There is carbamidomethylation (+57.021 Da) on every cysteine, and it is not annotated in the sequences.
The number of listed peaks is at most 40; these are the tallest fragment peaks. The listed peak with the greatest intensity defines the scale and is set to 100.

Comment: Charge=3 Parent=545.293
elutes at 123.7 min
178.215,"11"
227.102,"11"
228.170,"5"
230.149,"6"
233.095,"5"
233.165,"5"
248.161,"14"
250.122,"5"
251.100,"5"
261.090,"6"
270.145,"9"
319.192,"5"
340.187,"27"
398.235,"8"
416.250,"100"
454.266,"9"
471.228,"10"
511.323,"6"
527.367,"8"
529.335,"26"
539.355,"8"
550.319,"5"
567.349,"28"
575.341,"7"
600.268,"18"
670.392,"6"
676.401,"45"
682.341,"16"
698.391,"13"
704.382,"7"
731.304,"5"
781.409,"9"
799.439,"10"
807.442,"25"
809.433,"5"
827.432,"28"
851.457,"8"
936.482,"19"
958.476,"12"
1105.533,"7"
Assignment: KVPELMEMFLPATK (confidence 99%)
Mods: none
Formula: C75H124N16O20S2
Explained intensity: 83%
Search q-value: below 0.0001
Observed mass: 1632.857 Da
Residues whose order the peaks leave open: K1-V2, P3-E4, P11-A12, T13-K14
Matched peaks:
  248.161 y2
  416.250 y4
  529.335 y5
  676.401 y6
  807.442 y7
  936.482 y8
  228.170 b2
  454.266 b4
  567.349 b5
  698.391 b6
  827.432 b7
  958.476 b8
  1105.533 b9
  230.149 y2-H2O
  398.235 y4-H2O
  511.323 y5-H2O
  550.319 b5-NH3
  471.228 b8-NH3++
  539.355 a5
  670.392 a6
  799.439 a7
  227.102 int(PE)
  233.095 int(ME-CO)
  261.090 int(ME)
  270.145 int(PAT)
  340.187 int(PEL)
  600.268 int(PELME)

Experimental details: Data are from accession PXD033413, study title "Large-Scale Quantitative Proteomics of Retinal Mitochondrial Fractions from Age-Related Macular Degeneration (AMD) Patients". The sample under study is from Homo sapiens. Conditions of this sample: material: retinal pigment epithelium, organelle-enriched fraction; clinical group: early AMD (Minnesota Grading System stage 2). The protein sample was treated with trypsin for digestion. Instrument | Orbitrap Fusion Lumos.